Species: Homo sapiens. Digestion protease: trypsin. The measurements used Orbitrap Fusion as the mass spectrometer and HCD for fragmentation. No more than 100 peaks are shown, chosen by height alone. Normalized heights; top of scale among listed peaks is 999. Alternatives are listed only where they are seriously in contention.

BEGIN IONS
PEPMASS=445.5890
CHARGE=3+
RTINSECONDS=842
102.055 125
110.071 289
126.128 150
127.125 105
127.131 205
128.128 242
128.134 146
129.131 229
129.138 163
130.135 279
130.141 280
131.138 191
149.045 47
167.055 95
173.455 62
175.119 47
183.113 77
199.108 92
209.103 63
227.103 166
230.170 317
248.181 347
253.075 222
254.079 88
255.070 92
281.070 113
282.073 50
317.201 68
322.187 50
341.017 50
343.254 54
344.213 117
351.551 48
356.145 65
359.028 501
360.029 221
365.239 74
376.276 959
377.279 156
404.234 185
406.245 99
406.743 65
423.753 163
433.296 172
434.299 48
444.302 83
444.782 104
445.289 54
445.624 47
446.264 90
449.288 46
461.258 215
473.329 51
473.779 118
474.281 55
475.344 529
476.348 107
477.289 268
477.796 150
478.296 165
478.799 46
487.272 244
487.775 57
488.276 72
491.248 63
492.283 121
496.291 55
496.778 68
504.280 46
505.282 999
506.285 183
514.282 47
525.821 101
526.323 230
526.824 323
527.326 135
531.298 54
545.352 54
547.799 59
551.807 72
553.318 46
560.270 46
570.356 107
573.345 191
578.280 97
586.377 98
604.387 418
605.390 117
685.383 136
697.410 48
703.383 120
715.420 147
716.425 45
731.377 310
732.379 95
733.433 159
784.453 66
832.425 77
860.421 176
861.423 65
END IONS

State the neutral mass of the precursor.
1333.745 Da. Working: subtract the proton mass 1.00728 from the m/z, then multiply by 3.

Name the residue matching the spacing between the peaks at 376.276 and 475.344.
Gap 99.068: valine (V), residue mass 99.068.

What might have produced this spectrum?
1. [TMT6plex]-SSTPEEVK[TMT6plex] [very high]

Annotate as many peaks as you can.
376.276  y1
475.344  y2
604.387  y3
733.433  y4
317.201  b1
404.234  b2
505.282  b3
731.377  b5
860.421  b6
586.377  y3-H2O
715.420  y4-H2O
487.272  b3-H2O
477.289  a3
703.383  a5
832.425  a6
356.145  internal-PEE
102.055  E immonium
230.170  cleaved tag
126.128  reporter
127.125  reporter
127.131  reporter
128.128  reporter
128.134  reporter
129.131  reporter
129.138  reporter
130.135  reporter
130.141  reporter
131.138  reporter
377.279  y1 13C
476.348  y2 13C
478.296  a3 13C
488.276  b3-H2O 13C
506.285  b3 13C
605.390  y3 13C
716.425  y4-H2O 13C
732.379  b5 13C
861.423  b6 13C

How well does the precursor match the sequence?
From the calculated m/z, 445.5904, an error of -3.2 ppm follows.

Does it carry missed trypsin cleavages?
No.

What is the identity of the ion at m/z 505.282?
m/z 505.282 is assigned as b3, that is, the first 3 residues (SST), charge 1+.

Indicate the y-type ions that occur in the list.
y1, y2, y3 and y4.